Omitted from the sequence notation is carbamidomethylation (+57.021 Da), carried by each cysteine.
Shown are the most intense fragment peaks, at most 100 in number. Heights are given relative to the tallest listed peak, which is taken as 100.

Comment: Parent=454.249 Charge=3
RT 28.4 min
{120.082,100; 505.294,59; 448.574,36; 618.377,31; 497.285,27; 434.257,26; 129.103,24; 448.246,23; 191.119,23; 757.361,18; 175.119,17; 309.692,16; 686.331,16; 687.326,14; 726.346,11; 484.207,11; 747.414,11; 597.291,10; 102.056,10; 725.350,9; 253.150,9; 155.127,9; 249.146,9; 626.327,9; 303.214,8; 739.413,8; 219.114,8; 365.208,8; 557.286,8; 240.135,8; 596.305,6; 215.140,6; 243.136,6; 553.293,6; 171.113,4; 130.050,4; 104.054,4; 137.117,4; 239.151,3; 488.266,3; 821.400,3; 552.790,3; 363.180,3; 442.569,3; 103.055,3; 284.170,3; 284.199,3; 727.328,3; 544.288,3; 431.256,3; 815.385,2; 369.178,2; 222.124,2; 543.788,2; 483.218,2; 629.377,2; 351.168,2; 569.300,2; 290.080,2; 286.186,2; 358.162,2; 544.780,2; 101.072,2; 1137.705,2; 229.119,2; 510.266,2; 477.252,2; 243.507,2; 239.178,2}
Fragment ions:
  175.119 y1
  303.214 y2
  434.257 y3
  505.294 y4
  253.150 y4^2
  618.377 y5
  309.692 y5^2
  747.414 y6
  488.266 y8^2
  552.790 y9^2
  286.186 y2-NH3
  365.208 y6-H2O^2
  543.788 y9-H2O^2
  239.151 b2-H2O
  240.135 b2-NH3
  369.178 b3-NH3
  483.218 b4-H2O
  484.207 b4-NH3
  596.305 b5-H2O
  597.291 b5-NH3
  725.350 b6-H2O
  363.180 b6-H2O^2
  101.072 a1
  448.246 p-H2O^3
  448.574 p-NH3^3
  215.140 int(LE-CO)
  229.119 int(DL)
  243.136 int(LE)
  358.162 int(EDL)
  102.056 E immonium
  104.054 M immonium
  544.288 y9-H2O^2 isotope
Proposed sequence: QKEDLELAMKR
P(correct): 0.99
Close rivals: -
Mods: none | Formula: C57H101N17O19S | Matched intensity: 50% | From protein: Serine/threonine-protein kinase 10 (STK10, O94804) | Organism: Homo sapiens

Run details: The sample was sourced from Homo sapiens. Experimental condition: extract: whole proteome; method: triplex SILAC (light/medium/heavy), basic reversed-phase fractionation, Q Exactive; silac mix: light DMSO, medium lenalidomide 1 uM, heavy lenalidomide 10 uM; fraction: 14. Protease used: trypsin. MS/MS fragmentation: HCD.